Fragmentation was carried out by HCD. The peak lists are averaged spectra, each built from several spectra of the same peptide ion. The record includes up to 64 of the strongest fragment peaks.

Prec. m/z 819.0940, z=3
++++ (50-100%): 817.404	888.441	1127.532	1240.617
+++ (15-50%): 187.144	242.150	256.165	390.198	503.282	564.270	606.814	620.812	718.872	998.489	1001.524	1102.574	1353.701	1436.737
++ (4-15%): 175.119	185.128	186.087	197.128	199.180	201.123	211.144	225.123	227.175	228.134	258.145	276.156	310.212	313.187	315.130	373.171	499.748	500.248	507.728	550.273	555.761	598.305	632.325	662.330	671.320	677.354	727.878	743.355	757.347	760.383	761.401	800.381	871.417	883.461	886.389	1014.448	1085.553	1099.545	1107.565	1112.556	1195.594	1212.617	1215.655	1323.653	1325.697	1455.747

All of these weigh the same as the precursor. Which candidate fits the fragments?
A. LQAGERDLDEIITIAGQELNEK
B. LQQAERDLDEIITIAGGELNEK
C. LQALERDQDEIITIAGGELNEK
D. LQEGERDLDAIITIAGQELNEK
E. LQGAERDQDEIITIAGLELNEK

A: LQAGERDLDEIITIAGQELNEK.

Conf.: 0.99
Peak assignments: 276.156 is y_2, 390.198 is y_3, 503.282 is y_4, 632.325 is y_5, 760.383 is y_6, 817.404 is y_7, 888.441 is y_8, 1001.524 is y_9, 1102.574 is y_10, 1215.655 is y_11, 1107.565 is y_20++, 242.150 is b_2, 313.187 is b_3, 883.461 is b_8, 998.489 is b_9, 499.748 is b_9++, 1127.532 is b_10, 564.270 is b_10++, 1240.617 is b_11, 620.812 is b_11++, 1353.701 is b_12, 677.354 is b_12++, 727.878 is b_13++, 258.145 is y_2-H2O, 373.171 is y_3-NH3, 743.355 is y_6-NH3, 800.381 is y_7-NH3, 871.417 is y_8-NH3, 1085.553 is y_10-NH3, 225.123 is b_2-NH3, 555.761 is b_10-NH3++, 1436.737 is b_13-H2O, 718.872 is b_13-H2O++, 1099.545 is a_10, 1212.617 is a_11, 1325.697 is a_12, 185.128 is int. IA, 186.087 is int. GQ, 199.180 is int. II-CO, 227.175 is int. II, 228.134 is int. LN, 315.130 is int. GQE, 500.248 is int. RDLD